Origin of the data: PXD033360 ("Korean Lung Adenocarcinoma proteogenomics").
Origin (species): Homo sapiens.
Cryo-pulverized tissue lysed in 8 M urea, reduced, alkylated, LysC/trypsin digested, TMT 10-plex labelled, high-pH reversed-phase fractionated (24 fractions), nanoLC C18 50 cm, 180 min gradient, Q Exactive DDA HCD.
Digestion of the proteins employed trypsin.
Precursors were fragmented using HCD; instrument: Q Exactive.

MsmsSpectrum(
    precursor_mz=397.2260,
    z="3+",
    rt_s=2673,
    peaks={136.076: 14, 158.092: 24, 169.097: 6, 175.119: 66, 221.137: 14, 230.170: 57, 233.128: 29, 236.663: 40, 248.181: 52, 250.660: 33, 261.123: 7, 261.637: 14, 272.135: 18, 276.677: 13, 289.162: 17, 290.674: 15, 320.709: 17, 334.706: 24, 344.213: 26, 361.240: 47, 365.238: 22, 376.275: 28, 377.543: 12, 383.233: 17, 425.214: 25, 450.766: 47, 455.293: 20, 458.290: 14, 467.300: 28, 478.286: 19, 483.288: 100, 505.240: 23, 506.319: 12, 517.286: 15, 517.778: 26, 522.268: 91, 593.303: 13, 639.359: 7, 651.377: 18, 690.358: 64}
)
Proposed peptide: (tmt)-NRPAPYSR (almost certain, 99%)
Modifications: a TMT 6/10/11-plex tag on the N-terminus; Molecular formula: C49[13C]4H85N16[15N]O14; Monoisotopic mass: 1188.6566 Da; Intensity explained: 59%; Backbone bonds with an ion: 6 of 7
Annotation:
136.076  imm(Y)
158.092  y1-NH3
169.097  int PA
175.119  y1
230.170  cleaved tag
233.128  int PY-CO
250.660  b2++
261.123  int PY
261.637  y4++
290.674  b3-NH3++
334.706  b4++
344.213  b1
383.233  b5++
425.214  y3
483.288  b2-NH3
505.240  y4-NH3
522.268  y4
593.303  y5
651.377  b4-NH3
690.358  y6